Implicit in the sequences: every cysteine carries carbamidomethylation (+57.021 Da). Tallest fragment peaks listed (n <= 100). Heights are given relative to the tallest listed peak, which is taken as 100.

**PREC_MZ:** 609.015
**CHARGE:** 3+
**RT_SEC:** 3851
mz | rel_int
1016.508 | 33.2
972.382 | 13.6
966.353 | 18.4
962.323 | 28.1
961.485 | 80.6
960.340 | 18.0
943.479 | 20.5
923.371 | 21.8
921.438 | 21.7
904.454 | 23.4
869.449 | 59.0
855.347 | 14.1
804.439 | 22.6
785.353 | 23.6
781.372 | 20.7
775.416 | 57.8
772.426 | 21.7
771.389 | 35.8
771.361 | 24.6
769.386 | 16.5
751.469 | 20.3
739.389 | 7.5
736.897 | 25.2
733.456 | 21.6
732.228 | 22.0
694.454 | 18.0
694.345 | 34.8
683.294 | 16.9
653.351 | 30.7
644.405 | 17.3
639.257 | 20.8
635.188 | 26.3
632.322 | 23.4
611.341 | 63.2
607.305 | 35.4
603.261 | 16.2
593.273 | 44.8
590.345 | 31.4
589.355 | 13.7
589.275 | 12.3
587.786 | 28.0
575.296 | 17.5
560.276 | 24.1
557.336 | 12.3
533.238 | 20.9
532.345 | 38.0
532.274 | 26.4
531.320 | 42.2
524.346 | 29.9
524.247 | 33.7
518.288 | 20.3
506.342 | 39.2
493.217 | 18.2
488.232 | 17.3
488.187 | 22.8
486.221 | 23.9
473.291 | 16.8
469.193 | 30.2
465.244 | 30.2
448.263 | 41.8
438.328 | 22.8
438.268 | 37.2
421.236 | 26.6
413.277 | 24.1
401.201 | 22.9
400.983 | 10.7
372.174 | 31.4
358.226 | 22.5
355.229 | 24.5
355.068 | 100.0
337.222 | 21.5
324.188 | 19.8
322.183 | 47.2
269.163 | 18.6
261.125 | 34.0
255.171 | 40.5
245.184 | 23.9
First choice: QVPLLLSIGEEDTALVK
Certainty: probable, 90%
Alternative assignments: none found
Calculated mass: 1824.0244 Da; Bonds covered: 5 of 16; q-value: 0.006; Measured neutral mass: 1824.023 Da
Ion assignments:
775.416 y(7)
904.454 y(8)
961.485 y(9)
438.268 b(4)
751.469 b(7)
413.277 y(4)-NH3
943.479 y(9)-H2O
421.236 b(4)-NH3
733.456 b(7)-H2O

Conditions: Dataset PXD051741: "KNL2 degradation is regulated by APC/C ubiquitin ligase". Taxon: Arabidopsis thaliana. The protein sample was treated with trypsin for digestion. Spectra were acquired on maXis.